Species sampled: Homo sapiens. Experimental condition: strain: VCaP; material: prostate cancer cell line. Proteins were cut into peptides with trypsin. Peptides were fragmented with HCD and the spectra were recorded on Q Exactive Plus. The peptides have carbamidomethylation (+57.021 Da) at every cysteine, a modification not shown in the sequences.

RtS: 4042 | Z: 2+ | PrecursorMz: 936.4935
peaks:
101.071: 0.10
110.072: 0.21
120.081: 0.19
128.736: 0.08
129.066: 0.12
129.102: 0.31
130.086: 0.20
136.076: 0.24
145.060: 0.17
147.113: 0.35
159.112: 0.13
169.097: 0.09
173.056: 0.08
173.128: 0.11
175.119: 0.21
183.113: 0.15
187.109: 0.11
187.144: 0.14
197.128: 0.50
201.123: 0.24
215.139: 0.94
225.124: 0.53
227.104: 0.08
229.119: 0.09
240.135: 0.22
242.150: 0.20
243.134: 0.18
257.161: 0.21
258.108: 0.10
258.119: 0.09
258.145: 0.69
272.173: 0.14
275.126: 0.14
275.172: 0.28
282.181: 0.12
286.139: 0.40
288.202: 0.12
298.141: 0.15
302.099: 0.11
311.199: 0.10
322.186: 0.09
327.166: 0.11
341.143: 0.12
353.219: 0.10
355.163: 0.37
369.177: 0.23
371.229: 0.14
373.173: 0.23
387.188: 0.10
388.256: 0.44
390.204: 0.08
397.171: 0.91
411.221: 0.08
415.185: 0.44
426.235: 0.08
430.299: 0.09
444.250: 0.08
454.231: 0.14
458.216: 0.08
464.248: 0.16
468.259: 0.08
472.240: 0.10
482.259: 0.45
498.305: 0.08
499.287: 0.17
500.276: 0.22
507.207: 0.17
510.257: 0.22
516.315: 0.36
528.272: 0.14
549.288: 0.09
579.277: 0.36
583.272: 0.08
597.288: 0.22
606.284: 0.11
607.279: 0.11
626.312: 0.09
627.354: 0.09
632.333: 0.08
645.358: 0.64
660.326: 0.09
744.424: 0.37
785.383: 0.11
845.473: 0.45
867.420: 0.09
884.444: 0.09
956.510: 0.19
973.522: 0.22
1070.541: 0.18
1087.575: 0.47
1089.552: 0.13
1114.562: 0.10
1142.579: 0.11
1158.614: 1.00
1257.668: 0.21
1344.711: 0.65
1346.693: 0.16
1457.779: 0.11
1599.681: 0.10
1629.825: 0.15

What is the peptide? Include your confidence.
EIN[Deamidated]GISVANQTVEQLQK
Certainty: 98%

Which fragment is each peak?
imm Q 101.071
y1-H2O 129.102
y1-NH3 130.086
int(N[Deamidated]G-CO) 145.060
y1 147.113
int(SV-CO) 159.112
int(SV-H2O) 169.097
int(N[Deamidated]G) 173.056
int(IS-CO) 173.128
int(IS-H2O) 183.113
int(SV) 187.109
int(IS) 201.123
a2 215.139
b2-H2O 225.124
int(IN[Deamidated]) 229.119
int(QL) 242.150
b2 243.134
y2-H2O 257.161
int(EQ) 258.108
y2-NH3 258.145
y2 275.172
int(IN[Deamidated]G) 286.139
y3-NH3 371.229
int(N[Deamidated]GIS) 373.173
a4 387.188
y3 388.256
b4-H2O 397.171
b4 415.185
y4-H2O 498.305
y4-NH3 499.287
a5 500.276
b5-H2O 510.257
y4 516.315
b5 528.272
b6-H2O 597.288
y5-H2O 627.354
y5 645.358
y6 744.424
y7 845.473
y8-NH3 956.510
y8 973.522
y9-NH3 1070.541
y9 1087.575
y10 1158.614
y11 1257.668
y12 1344.711